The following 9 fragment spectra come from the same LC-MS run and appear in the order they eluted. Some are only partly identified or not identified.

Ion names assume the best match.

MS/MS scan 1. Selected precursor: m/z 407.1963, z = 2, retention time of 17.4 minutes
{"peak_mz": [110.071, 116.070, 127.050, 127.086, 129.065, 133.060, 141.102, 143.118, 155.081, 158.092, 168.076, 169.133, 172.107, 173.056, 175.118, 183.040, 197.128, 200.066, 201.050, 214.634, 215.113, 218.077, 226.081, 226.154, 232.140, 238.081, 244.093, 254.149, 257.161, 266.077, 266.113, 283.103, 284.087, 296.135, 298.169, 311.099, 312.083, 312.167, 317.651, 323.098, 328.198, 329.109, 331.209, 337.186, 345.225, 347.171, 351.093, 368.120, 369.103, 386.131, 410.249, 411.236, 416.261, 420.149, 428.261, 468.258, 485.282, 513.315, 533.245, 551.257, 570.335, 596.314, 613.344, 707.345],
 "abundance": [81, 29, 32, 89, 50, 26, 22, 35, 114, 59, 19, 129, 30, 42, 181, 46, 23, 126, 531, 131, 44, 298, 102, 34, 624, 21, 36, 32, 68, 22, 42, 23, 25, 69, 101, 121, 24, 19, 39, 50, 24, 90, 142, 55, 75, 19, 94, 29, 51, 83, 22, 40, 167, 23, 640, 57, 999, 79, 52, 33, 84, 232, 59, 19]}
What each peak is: 127.086 = internal-GP-28, 155.081 = internal-GP, 158.092 = y(1)-17, 169.133 = internal-PV-28, 173.056 = a(2), 175.118 = y(1), 183.040 = b(2)-18, 197.128 = internal-PV, 201.050 = b(2), 214.634 = y(4)^2, 215.113 = y(2)-17, 232.140 = y(2), 244.093 = internal-DQ, 254.149 = internal-GPV, 311.099 = b(3)-18, 312.083 = b(3)-17, 329.109 = b(3), 331.209 = y(3), 368.120 = b(4)-18, 369.103 = b(4)-17, 386.131 = b(4), 410.249 = y(4)-18, 411.236 = y(4)-17, 428.261 = y(4), 468.258 = y(5)-17, 485.282 = y(5), 596.314 = y(6)-17, 613.344 = y(6)
First choice: (fo)-GDQGPVGR
Match confidence: strong
Alternative assignments: none found
Modifications: formylation on the N-terminus
Calculated monoisotopic mass: 812.3777 Da
Order taken from the database: G1-D2

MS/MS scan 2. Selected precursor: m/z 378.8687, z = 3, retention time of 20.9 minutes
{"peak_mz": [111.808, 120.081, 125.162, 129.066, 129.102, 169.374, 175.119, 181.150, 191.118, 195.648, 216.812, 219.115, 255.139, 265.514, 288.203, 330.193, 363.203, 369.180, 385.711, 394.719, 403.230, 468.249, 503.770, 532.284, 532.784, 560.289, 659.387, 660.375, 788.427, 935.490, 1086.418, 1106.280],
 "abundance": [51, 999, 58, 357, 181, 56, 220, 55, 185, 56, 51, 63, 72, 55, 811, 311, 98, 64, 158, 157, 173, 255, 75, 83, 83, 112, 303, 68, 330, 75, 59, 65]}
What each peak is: 120.081 = immonium F, 129.066 = b(2), 175.119 = y(1), 191.118 = internal-AF-28, 219.115 = internal-AF, 288.203 = y(2), 330.193 = y(6)^2, 385.711 = y(7)-18^2, 394.719 = y(7)^2, 403.230 = y(3), 468.249 = y(8)^2, 503.770 = y(9)^2, 532.284 = y(10)^2, 532.784 = y(10)^2+i, 659.387 = y(6), 788.427 = y(7), 935.490 = y(8)
First choice: AGAFQ(deam)GAKDLR
Match confidence: very strong
Alternative assignments: none found
Modifications: deamidation on Q5
Calculated monoisotopic mass: 1133.5829 Da
Order taken from the database: G6-K8

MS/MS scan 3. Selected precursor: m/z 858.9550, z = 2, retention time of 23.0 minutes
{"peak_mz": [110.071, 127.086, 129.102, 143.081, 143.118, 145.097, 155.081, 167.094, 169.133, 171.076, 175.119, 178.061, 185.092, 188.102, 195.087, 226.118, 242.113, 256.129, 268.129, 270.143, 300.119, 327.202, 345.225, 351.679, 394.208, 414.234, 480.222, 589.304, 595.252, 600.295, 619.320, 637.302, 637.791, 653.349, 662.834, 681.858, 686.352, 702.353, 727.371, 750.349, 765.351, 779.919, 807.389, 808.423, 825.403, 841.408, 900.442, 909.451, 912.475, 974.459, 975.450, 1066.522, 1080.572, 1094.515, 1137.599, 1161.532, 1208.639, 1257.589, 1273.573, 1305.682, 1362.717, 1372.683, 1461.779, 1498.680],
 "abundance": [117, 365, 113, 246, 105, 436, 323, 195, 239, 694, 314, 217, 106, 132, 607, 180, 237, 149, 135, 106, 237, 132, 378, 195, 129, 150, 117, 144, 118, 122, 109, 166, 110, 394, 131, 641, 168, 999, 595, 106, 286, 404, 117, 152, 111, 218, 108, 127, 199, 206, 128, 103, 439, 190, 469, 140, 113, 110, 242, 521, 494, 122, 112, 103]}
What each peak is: 175.119 = y(1), 226.118 = internal-GPA, 256.129 = b(3), 268.129 = internal-P(ox)GP, 345.225 = y(3), 394.208 = b(5)-18, 619.320 = b(8)-18, 653.349 = y(14)^2, 681.858 = y(15)^2, 727.371 = y(7), 779.919 = y(17)^2, 808.423 = y(18)^2, 1080.572 = y(11), 1137.599 = y(12), 1208.639 = y(13), 1305.682 = y(14), 1362.717 = y(15), 1372.683 = b(16), 1461.779 = y(16)
First choice: TGPVGPAGPAGKP(ox)GPDGLR
Match confidence: moderate
Alternative assignments: none found

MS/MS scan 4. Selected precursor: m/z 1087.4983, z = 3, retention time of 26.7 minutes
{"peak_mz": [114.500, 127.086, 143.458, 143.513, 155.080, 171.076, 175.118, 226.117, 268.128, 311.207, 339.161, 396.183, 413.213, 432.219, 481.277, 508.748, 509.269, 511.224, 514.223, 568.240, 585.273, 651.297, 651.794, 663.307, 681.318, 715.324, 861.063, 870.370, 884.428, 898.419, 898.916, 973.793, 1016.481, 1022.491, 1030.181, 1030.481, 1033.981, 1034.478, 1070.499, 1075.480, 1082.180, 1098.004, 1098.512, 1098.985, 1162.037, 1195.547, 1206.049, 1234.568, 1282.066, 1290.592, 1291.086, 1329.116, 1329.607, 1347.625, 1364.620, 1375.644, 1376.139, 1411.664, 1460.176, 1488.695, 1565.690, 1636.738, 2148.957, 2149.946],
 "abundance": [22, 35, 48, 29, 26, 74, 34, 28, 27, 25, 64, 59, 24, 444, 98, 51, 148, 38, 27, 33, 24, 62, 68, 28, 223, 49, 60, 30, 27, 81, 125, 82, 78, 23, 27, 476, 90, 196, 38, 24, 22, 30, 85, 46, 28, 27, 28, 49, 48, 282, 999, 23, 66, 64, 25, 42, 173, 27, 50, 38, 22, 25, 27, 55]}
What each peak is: 175.118 = y(1), 226.117 = internal-GPA, 268.128 = internal-P(ox)GP, 432.219 = y(4), 508.748 = y(10)^2, 511.224 = b(6), 514.223 = internal-P(ox)GSQGA, 568.240 = b(7), 651.297 = y(13)^2, 651.794 = y(13)^2+i, 663.307 = b(8)-18, 681.318 = b(8), 715.324 = y(15)^2, 898.419 = y(19)^2, 898.916 = y(19)^2+i, 1016.481 = y(10), 1033.981 = y(22)^2, 1034.478 = y(22)^2+i, 1098.004 = y(24)^2, 1162.037 = y(25)^2, 1282.066 = y(28)-17^2, 1290.592 = y(28)^2, 1329.116 = b(30)^2, 1329.607 = b(30)^2+i, 1364.620 = b(16), 1375.644 = y(30)^2
First choice: GDP(ox)GPAGLP(ox)GSQGAP(ox)GTP(ox)GPVGAP(ox)GDAGQRGDP(ox)GSR
Match confidence: very weak
Alternative assignments: none found

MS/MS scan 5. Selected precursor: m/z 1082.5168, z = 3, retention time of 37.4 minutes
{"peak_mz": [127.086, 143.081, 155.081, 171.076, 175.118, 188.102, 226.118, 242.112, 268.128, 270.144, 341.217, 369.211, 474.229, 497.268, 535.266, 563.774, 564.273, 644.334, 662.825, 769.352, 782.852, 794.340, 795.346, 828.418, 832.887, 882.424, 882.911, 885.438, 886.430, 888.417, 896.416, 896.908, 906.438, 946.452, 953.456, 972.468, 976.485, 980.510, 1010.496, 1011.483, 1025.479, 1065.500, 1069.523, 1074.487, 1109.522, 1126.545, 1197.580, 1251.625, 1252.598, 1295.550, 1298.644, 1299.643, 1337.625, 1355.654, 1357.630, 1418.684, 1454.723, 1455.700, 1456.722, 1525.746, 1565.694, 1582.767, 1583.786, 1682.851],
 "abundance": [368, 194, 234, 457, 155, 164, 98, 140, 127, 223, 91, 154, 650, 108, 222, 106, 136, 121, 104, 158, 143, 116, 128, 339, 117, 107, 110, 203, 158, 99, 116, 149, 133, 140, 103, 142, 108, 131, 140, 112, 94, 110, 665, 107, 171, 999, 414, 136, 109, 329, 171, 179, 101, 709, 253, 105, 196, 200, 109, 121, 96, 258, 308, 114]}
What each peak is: no assignments
First choice: none found

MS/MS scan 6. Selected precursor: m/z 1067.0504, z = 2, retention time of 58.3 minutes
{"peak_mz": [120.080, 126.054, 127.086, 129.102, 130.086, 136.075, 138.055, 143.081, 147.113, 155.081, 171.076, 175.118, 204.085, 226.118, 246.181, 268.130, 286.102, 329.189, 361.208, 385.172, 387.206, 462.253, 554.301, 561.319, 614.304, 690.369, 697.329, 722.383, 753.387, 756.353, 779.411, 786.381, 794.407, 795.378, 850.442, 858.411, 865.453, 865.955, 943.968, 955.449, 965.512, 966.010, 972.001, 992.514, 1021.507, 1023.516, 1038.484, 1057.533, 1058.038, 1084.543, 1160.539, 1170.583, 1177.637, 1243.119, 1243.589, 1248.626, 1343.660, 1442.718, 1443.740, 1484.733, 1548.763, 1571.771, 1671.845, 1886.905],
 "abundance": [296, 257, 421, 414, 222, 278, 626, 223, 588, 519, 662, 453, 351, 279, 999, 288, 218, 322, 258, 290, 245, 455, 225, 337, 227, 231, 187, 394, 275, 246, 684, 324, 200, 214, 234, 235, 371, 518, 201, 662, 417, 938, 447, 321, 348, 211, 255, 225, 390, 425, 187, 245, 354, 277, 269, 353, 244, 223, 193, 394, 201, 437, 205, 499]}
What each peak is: 120.080 = immonium F, 129.102 = y(1)-18, 130.086 = y(1)-17, 147.113 = y(1), 246.181 = y(2), 286.102 = b(3)-18, 361.208 = y(3), 385.172 = b(4)-18, 462.253 = y(4), 561.319 = y(5), 690.369 = y(6), 786.381 = b(14)^2, 865.453 = y(15)^2, 865.955 = y(15)^2+i, 943.968 = b(17)^2, 955.449 = b(9), 965.512 = y(17)^2, 966.010 = y(17)^2+i, 1057.533 = prec-18^2, 1058.038 = prec-17^2, 1177.637 = y(10), 1343.660 = b(12), 1442.718 = b(13), 1571.771 = b(14), 1886.905 = b(17)
First choice: SDTVPSPRDLQFVEVTDVK with an M+1 precursor
Match confidence: very strong
Alternative assignments: none found
Modifications: none
Calculated monoisotopic mass: 2131.0797 Da
Order taken from the database: S1-D2, T3-V4, P5-D9, L10-F12

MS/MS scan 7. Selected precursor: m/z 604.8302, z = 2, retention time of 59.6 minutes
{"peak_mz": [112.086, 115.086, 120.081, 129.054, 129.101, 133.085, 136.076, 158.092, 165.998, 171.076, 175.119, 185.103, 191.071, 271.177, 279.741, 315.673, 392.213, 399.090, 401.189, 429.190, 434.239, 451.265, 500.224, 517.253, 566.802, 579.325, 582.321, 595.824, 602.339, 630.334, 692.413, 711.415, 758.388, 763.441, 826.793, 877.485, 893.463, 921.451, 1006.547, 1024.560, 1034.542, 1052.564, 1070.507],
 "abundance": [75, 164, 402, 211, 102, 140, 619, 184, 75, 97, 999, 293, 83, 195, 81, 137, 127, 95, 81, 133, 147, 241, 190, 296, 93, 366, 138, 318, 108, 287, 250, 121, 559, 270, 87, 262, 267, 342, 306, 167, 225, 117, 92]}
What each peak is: 112.086 = immonium R-17, 120.081 = immonium F, 136.076 = immonium Y, 158.092 = y(1)-17, 175.119 = y(1), 185.103 = b(1), 271.177 = y(2)-17, 315.673 = b(5)^2, 429.190 = b(3)-17, 434.239 = y(3)-17, 451.265 = y(3), 500.224 = b(4)-17, 517.253 = b(4), 579.325 = y(4), 595.824 = prec-18^2, 602.339 = a(5), 630.334 = b(5), 692.413 = y(5), 758.388 = b(6), 763.441 = y(6), 877.485 = y(7), 893.463 = a(7), 921.451 = b(7), 1006.547 = a(8), 1024.560 = y(8), 1034.542 = b(8)
First choice: (fo)-RFNALQYLR
Match confidence: strong
Alternative assignments: none found
Modifications: formylation on the N-terminus
Calculated monoisotopic mass: 1207.6462 Da
Order taken from the database: none

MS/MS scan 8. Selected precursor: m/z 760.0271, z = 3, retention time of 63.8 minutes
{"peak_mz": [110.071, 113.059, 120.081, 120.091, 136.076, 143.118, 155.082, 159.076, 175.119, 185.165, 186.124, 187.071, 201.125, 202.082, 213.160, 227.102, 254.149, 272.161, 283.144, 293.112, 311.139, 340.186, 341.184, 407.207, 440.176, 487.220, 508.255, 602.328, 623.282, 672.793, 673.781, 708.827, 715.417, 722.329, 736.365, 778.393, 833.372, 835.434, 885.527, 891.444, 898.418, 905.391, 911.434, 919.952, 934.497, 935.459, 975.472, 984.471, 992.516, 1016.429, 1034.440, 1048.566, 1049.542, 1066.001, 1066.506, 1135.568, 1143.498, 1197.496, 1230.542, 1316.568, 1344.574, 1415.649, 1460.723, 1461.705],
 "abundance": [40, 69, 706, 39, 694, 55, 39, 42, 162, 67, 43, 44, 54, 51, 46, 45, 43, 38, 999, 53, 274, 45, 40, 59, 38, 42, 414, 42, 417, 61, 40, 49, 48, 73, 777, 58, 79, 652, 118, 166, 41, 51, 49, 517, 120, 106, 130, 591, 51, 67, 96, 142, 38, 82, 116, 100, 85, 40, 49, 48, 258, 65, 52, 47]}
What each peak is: 120.081 = immonium F, 136.076 = immonium Y, 155.082 = internal-GP, 159.076 = internal-EG-28, 175.119 = y(1), 185.165 = internal-LV-28, 187.071 = internal-EG, 202.082 = internal-SN, 213.160 = internal-LV, 227.102 = internal-PE, 283.144 = a(2), 293.112 = internal-YE, 311.139 = b(2), 340.186 = internal-PEL, 407.207 = y(3), 440.176 = b(3), 508.255 = y(4), 623.282 = y(5), 736.365 = y(6), 778.393 = y(14)^2, 835.434 = y(7), 891.444 = y(16)^2, 911.434 = y(17)-17^2, 919.952 = y(17)^2, 934.497 = y(8), 935.459 = b(8), 975.472 = y(18)-18^2, 984.471 = y(18)^2, 1066.001 = y(19)^2, 1066.506 = y(19)^2+i, 1135.568 = y(10), 1143.498 = b(10), 1230.542 = b(11), 1344.574 = b(12)
First choice: FYEGPELVADSNVVLDTTMR plus a sodium ion in place of a proton (+21.982 Da), site not determined
Match confidence: strong
Alternative assignments: none found

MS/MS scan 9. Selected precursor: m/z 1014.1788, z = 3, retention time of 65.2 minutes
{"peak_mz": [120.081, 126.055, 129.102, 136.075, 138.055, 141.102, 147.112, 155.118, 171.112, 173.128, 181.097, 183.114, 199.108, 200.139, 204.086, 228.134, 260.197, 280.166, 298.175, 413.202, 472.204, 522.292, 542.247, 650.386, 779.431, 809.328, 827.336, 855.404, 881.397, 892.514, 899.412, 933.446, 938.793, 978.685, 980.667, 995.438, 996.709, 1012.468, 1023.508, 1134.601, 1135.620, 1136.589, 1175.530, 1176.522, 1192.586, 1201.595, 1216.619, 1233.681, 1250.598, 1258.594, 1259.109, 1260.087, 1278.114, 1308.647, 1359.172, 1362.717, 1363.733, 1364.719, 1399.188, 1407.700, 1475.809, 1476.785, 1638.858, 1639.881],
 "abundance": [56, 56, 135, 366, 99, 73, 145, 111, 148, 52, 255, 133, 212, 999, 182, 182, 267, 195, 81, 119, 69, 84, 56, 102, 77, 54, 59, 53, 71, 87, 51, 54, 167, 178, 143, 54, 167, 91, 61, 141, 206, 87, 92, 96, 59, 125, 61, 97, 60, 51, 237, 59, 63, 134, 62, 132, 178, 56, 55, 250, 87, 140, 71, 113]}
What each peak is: 120.081 = immonium F, 129.102 = y(1)-18, 136.075 = immonium Y, 147.112 = y(1), 200.139 = a(2), 228.134 = b(2), 260.197 = y(2), 280.166 = internal-PTV-18, 298.175 = internal-PTV, 472.204 = internal-NLEN(deam), 522.292 = y(4), 650.386 = y(5), 779.431 = y(6), 892.514 = y(7), 1023.508 = y(16)^2, 1134.601 = y(9), 1192.586 = y(19)-18^2, 1201.595 = y(19)^2, 1233.681 = y(10), 1258.594 = y(20)^2, 1362.717 = y(11), 1475.809 = y(12), 1638.858 = y(13)
First choice: NIPTVNENLEN(deam)YYLEVNQLEKFDIK
Match confidence: moderate
Alternative assignments: NIPTVNEN(deam)LENYYLEVNQLEKFDIK (very weak); NIPTVN(deam)ENLENYYLEVNQLEKFDIK (very weak)
Same sequence; the site is what is uncertain.

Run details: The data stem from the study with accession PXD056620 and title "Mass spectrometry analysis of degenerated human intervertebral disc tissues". Species sampled: Homo sapiens. FFPE sections lysed in SDS/TEAB, sonicated, S-Trap trypsin digestion, R3 desalting; nanoLC (UltiMate 3000) on Q Exactive HF Orbitrap, DDA, label-free. Conditions of this sample: material: intervertebral disc; clinical group: degenerative disc disease. Cleaved with trypsin. The measurements used Q Exactive HF as the mass spectrometer and HCD for fragmentation.